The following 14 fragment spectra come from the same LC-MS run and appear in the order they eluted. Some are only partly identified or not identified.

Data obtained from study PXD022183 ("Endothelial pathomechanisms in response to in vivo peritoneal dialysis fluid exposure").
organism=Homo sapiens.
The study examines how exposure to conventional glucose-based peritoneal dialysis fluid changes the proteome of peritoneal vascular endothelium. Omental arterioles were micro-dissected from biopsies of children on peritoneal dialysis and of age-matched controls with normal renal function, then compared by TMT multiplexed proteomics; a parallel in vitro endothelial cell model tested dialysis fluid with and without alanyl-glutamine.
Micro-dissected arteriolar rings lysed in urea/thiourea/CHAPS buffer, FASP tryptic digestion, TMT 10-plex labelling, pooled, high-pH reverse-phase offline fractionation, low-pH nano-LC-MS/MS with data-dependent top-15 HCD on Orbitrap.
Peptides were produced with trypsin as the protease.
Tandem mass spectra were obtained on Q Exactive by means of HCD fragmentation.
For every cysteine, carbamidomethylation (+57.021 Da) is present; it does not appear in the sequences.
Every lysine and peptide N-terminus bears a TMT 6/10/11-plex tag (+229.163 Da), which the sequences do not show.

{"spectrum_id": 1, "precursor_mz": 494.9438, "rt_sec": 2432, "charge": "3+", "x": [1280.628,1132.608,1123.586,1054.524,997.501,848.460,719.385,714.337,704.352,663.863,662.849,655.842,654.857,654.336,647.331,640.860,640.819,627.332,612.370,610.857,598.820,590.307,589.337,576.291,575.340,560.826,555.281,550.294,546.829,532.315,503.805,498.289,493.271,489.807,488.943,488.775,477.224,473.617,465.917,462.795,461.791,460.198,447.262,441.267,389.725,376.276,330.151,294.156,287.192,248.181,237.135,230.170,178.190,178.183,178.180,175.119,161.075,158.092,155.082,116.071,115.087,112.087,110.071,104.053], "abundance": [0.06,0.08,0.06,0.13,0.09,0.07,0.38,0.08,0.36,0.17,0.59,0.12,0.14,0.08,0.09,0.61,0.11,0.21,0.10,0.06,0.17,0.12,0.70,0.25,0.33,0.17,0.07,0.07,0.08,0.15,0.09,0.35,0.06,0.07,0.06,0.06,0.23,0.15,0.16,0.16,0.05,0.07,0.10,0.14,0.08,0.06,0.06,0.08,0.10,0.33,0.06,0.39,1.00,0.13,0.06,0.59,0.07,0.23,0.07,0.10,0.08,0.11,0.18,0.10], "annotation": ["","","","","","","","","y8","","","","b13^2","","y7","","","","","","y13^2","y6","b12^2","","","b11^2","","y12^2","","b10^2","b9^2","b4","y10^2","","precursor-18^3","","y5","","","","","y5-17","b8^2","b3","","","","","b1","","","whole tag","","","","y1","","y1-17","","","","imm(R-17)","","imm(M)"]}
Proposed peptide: GPGGPR[Dimethyl]GGLGGGMR
Match probability: 0.90
Modifications: dimethylation on R6
Mass error: +0.5 ppm
Intensity explained: 41%

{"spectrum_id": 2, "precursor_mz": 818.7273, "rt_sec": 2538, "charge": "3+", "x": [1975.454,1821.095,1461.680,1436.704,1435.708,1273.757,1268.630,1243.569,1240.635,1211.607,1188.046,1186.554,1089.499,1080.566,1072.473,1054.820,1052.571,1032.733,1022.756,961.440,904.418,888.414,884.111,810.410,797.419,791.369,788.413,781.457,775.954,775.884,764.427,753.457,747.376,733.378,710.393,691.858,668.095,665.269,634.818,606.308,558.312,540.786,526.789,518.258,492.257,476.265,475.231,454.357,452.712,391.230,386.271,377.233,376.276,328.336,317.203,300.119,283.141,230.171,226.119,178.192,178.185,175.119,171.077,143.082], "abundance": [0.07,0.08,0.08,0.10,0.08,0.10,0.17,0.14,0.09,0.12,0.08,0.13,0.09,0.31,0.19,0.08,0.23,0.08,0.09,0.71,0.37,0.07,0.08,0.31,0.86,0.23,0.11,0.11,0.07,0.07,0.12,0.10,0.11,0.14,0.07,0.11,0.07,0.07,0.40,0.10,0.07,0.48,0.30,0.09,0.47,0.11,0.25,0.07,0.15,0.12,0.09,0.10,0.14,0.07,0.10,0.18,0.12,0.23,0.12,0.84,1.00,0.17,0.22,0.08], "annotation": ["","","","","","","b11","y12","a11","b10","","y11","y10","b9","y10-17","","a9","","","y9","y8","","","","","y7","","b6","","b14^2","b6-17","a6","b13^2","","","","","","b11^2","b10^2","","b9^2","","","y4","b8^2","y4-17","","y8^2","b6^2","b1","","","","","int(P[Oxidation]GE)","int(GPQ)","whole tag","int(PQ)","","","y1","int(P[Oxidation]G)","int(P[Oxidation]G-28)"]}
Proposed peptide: RGPP[Oxidation]GAP[Oxidation]GEMGPQGP[Oxidation]P[Oxidation]GEP[Oxidation]GFR
Match probability: 0.70

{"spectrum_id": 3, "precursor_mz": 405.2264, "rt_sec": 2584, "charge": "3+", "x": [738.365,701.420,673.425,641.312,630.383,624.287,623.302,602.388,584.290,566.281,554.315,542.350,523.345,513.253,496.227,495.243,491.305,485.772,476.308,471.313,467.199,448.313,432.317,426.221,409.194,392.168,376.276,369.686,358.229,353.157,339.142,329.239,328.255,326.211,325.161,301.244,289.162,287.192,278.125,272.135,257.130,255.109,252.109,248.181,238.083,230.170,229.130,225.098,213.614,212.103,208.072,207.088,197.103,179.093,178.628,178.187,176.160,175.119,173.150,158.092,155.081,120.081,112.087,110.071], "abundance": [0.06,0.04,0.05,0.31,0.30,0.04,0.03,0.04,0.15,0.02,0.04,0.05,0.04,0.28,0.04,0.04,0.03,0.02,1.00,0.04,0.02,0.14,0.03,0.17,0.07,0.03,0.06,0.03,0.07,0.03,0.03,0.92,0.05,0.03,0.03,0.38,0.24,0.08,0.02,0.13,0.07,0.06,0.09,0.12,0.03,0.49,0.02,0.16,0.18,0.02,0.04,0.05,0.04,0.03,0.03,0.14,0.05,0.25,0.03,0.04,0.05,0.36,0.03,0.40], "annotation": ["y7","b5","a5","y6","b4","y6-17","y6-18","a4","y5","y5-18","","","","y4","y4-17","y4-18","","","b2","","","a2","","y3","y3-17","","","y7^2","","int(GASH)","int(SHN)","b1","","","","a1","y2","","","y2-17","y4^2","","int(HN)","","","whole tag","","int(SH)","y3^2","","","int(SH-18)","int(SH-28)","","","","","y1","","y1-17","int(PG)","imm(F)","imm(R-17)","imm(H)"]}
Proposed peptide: VFPGASHNR
Match probability: 0.99
Modifications: only the fixed ones
Mass error: +0.6 ppm
Intensity explained: 85%
Peptide ends: one end was not made by the enzyme

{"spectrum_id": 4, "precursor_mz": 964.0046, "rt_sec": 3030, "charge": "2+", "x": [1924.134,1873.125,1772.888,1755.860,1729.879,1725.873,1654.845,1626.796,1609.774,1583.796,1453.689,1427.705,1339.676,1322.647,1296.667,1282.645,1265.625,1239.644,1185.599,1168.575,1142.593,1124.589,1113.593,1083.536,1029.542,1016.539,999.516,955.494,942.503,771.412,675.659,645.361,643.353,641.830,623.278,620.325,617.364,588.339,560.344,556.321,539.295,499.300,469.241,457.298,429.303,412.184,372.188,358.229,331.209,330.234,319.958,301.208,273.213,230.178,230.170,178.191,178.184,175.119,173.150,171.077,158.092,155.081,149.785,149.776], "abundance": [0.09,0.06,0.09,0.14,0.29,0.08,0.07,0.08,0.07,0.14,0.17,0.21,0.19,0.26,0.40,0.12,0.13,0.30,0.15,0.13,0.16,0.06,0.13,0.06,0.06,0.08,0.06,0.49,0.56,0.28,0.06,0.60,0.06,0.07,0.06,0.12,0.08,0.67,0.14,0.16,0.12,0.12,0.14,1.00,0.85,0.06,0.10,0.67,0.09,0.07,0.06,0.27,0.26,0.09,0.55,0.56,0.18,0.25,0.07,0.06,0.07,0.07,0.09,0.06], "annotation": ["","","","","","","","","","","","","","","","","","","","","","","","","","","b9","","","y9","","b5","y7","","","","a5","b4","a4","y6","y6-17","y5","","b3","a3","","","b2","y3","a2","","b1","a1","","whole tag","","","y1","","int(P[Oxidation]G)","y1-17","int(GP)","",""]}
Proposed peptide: AGVMGPP[Oxidation]GSRGASGPAGVR via the M+1 peak
Match probability: 0.85
Competing matches: AGVMGP[Oxidation]PGSRGASGPAGVR via the M+1 peak (0.05)
The site of the modification is ambiguous.
Modifications: oxidation on P7
Intensity explained: 50%

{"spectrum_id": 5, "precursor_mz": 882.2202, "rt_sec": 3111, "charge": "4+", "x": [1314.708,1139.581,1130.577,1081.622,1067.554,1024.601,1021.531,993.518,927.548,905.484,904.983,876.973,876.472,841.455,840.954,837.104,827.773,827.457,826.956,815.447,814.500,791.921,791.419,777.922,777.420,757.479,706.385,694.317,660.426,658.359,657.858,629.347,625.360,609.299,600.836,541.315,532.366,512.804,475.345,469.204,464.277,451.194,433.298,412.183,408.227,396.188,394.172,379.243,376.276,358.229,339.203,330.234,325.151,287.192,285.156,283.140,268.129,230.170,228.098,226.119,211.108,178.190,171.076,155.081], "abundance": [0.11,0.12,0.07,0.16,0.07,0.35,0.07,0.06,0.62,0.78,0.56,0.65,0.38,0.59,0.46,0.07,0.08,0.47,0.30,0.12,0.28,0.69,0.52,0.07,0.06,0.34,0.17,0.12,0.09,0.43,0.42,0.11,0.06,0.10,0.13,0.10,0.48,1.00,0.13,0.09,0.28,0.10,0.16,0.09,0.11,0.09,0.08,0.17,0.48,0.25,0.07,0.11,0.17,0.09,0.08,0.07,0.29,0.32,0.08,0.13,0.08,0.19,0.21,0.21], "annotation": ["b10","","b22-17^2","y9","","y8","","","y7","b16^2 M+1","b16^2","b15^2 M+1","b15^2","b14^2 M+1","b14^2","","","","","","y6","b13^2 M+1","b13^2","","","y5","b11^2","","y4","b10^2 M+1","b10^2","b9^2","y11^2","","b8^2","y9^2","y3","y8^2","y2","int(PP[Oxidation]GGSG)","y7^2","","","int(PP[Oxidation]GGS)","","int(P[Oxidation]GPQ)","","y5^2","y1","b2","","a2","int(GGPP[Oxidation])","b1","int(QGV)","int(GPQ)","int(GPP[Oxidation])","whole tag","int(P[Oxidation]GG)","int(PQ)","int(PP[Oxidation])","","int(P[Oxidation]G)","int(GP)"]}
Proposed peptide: GAP[Oxidation]GEKGEGGPP[Oxidation]GVAGPP[Oxidation]GGSGPAGPP[Oxidation]GPQGVK
Match probability: 0.65

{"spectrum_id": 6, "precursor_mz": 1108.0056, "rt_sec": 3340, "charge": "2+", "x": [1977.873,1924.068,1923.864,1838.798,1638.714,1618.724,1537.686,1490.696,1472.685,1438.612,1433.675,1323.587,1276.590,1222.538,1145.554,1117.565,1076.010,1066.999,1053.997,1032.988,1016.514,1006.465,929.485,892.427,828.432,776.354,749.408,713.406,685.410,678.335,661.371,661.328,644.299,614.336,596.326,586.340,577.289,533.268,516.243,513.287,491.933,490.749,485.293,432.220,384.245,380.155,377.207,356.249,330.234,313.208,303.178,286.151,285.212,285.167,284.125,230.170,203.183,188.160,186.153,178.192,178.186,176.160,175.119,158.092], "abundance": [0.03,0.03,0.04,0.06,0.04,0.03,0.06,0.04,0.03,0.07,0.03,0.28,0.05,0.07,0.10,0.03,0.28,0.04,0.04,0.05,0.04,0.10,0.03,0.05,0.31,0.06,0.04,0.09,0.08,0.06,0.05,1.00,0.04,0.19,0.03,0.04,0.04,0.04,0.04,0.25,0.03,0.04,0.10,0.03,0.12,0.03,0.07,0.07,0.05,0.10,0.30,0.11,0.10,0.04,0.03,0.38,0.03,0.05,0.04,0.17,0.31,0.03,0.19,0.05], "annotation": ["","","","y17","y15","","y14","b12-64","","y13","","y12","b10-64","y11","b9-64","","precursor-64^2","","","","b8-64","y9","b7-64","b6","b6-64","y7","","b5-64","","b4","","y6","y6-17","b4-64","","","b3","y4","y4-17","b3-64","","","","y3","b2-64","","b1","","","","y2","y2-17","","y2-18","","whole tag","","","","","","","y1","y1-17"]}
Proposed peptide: M[Oxidation]AETVDTSEMVN[Deamidated]GATEQR
Match probability: 0.99
Modifications: oxidation on M1 and deamidation on N12
Mass error: -0.8 ppm
Intensity explained: 73%

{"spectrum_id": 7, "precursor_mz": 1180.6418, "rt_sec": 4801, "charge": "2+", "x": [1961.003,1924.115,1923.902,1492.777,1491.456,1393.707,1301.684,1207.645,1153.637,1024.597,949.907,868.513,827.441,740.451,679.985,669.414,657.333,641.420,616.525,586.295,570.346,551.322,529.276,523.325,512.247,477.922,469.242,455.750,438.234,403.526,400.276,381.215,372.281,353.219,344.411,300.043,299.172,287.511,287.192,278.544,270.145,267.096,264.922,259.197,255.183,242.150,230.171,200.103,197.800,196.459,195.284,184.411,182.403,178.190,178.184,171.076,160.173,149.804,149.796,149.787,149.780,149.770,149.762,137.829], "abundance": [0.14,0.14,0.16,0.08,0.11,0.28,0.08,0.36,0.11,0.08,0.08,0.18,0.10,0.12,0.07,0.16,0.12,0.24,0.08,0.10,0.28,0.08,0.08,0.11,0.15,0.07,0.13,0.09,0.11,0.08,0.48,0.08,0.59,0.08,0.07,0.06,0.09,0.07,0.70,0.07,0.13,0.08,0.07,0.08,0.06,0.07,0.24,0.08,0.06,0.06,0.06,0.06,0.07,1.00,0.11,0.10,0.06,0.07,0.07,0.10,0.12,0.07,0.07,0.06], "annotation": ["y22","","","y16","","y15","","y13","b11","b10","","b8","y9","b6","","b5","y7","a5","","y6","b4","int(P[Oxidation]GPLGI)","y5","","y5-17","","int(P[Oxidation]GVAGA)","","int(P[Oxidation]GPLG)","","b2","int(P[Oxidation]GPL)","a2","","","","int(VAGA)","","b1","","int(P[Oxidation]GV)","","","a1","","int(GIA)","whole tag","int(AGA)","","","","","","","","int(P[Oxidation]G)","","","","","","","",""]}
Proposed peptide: GLP[Oxidation]GVAGAVGEP[Oxidation]GPLGIAGP[Oxidation]P[Oxidation]GAR
Match probability: 0.70

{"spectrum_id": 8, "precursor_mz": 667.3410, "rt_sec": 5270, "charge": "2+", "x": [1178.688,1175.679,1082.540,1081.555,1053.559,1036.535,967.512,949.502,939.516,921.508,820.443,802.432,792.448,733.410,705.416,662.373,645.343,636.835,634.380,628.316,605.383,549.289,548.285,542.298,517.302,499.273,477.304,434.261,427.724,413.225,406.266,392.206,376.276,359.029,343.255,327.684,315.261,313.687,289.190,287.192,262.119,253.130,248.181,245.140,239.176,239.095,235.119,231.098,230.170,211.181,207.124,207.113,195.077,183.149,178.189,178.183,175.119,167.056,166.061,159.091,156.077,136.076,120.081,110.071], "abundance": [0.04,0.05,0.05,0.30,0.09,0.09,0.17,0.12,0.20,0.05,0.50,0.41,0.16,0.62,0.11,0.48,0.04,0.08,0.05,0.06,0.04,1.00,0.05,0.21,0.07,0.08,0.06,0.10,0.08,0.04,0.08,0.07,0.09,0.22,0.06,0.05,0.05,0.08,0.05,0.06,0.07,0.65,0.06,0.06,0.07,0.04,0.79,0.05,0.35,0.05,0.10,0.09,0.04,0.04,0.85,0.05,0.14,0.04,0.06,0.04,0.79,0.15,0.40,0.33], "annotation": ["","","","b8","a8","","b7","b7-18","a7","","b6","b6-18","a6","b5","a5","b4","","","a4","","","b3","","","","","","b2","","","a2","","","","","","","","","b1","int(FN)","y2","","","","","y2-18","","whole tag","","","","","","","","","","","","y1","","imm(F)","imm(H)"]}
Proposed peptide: GFDLASFNPH
Match probability: 0.99
Modifications: only the fixed ones
Mass error: +0.7 ppm
Intensity explained: 68%
Peptide ends: one end was not made by the enzyme

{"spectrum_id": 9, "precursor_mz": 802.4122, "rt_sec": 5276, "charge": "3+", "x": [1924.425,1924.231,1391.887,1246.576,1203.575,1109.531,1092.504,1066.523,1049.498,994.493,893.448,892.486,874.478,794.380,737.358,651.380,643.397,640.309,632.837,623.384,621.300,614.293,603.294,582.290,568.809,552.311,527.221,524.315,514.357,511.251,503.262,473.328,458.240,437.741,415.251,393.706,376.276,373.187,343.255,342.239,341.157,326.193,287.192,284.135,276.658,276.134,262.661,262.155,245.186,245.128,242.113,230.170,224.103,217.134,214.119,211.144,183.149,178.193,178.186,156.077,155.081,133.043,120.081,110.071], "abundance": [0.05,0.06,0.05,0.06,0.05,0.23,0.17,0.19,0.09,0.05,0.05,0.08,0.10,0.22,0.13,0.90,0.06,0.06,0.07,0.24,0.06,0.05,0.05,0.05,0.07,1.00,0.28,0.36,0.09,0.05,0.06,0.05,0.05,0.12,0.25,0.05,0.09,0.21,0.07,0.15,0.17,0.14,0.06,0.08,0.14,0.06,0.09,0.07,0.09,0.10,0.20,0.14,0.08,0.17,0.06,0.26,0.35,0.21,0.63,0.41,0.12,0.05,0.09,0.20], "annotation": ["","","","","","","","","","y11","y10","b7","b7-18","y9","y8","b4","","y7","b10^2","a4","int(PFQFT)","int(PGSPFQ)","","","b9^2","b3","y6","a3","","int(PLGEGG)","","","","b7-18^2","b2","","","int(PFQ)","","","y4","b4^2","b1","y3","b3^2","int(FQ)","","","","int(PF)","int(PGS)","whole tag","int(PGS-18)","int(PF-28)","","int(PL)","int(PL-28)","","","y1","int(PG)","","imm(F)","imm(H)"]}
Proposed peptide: GQHVPGSPFQFTVGPLGEGGAH
Match probability: 0.99
Modifications: only the fixed ones
Mass error: +0.9 ppm
Intensity explained: 71%
Peptide ends: one end was not made by the enzyme

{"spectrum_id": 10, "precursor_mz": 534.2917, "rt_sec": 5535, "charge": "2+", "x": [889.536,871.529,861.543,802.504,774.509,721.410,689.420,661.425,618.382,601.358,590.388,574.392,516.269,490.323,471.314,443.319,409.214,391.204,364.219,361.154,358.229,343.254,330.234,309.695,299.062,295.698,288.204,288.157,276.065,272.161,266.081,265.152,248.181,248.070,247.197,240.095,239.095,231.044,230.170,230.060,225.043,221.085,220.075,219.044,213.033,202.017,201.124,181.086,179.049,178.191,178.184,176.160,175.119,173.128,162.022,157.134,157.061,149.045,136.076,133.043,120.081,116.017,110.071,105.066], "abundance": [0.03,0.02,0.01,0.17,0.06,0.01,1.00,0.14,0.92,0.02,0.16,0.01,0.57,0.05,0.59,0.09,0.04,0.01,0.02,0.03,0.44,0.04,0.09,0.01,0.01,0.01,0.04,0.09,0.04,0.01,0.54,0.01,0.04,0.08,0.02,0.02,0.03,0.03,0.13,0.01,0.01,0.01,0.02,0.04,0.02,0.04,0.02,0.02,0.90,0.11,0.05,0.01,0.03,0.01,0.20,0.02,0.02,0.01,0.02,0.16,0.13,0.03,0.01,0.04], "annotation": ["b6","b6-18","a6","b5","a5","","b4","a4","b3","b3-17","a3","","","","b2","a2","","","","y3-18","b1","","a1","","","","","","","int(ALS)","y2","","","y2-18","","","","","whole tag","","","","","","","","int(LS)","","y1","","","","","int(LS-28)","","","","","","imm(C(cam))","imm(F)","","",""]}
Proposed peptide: QLFALSC
Match probability: 0.99
Modifications: only the fixed ones
Mass error: +0.4 ppm
Intensity explained: 76%
Peptide ends: one end was not made by the enzyme

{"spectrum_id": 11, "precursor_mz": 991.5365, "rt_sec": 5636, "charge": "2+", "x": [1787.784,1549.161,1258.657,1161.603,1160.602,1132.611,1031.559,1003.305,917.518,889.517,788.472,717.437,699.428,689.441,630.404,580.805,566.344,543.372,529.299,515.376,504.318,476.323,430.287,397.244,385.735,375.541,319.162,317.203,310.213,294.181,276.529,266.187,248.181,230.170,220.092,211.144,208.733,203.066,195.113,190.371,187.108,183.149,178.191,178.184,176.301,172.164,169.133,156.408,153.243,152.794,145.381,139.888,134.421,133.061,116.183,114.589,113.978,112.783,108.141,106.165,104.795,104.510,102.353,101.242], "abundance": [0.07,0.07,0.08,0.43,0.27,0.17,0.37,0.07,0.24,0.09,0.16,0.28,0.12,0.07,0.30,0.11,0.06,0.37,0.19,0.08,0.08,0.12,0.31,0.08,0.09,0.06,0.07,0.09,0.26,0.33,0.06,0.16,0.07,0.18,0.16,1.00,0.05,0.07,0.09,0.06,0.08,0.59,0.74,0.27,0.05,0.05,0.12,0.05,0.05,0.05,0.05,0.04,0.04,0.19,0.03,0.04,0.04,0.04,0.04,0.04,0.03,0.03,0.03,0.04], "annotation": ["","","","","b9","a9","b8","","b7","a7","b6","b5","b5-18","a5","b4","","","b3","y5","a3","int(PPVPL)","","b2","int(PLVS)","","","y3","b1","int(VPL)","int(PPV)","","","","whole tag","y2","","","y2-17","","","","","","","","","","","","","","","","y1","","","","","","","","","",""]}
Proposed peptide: SLLSSAENEPPVPLVSN
Match probability: 0.99
Modifications: only the fixed ones
Mass error: +0.7 ppm
Intensity explained: 47%
Peptide ends: one end was not made by the enzyme

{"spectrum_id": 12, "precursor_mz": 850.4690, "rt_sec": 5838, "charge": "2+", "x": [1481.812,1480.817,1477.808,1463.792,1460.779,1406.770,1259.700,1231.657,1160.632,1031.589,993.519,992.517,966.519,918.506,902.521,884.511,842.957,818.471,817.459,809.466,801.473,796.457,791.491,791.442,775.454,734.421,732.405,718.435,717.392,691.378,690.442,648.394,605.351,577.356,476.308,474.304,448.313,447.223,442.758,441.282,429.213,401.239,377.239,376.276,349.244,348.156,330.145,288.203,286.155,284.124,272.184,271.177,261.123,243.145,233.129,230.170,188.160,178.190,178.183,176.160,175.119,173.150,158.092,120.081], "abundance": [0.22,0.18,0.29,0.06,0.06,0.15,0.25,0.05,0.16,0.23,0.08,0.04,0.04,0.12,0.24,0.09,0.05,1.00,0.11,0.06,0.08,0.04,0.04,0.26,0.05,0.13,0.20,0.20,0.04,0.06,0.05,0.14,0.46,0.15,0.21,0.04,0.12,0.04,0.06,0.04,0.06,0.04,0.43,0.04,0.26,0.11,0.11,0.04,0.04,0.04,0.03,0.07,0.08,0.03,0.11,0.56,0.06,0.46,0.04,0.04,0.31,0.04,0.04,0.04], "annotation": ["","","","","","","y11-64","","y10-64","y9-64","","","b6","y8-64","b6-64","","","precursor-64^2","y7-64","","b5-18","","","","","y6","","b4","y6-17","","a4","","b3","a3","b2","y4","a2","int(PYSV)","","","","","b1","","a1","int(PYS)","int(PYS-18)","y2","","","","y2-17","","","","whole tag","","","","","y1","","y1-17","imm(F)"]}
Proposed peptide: FVELTM[Oxidation]PYSVIR
Match probability: 0.99
Modifications: oxidation on M6
Mass error: +1.0 ppm
Intensity explained: 63%
Peptide ends: one end was not made by the enzyme

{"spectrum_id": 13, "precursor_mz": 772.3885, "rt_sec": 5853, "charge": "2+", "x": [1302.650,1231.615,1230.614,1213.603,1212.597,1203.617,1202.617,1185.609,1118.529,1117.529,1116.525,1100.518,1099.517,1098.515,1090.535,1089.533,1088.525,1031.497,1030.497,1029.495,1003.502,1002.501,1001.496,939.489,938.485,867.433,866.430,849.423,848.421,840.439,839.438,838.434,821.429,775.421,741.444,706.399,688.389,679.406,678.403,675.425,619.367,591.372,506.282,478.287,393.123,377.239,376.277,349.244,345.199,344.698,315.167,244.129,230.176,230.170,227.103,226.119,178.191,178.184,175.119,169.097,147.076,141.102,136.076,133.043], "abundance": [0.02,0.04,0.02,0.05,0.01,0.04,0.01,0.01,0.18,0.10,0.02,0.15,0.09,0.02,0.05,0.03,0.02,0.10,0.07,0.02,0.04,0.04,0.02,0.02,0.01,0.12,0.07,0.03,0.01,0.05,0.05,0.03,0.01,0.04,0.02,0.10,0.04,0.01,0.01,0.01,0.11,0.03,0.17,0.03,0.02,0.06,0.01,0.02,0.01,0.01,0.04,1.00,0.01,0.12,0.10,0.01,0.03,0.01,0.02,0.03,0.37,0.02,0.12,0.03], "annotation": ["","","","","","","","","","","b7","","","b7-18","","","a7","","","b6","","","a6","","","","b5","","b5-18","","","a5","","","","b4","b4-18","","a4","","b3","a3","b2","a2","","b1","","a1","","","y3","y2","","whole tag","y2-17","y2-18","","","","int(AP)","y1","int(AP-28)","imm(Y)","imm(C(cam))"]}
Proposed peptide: FELSCYSLAPQ
Match probability: 0.99
Modifications: only the fixed ones
Mass error: +2.2 ppm
Intensity explained: 63%
Peptide ends: one end was not made by the enzyme

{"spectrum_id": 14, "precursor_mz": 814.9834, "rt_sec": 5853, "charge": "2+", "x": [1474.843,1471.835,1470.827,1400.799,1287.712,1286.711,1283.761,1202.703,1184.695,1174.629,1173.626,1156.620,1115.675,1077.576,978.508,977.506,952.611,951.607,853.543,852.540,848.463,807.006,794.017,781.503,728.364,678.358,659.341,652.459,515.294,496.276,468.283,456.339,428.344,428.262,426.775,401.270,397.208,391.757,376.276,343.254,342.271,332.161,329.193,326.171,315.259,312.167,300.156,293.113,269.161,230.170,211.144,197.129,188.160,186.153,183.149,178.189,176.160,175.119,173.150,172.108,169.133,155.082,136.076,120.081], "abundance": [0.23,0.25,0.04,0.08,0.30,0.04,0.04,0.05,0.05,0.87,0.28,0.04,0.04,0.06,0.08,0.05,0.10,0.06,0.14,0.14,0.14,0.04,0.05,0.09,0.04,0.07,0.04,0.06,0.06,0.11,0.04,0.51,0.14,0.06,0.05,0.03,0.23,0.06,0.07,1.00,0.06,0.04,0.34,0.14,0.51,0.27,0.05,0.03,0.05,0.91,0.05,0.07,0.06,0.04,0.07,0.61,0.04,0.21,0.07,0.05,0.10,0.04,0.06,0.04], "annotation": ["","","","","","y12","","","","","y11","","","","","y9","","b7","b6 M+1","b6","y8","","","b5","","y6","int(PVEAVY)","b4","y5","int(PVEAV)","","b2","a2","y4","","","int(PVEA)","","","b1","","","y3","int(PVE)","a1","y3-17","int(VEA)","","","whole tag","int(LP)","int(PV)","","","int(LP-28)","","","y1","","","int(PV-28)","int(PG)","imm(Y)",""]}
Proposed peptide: LLPVEAVYSVPGR
Match probability: 0.99
Modifications: only the fixed ones
Mass error: +1.4 ppm
Intensity explained: 62%
Peptide ends: one end was not made by the enzyme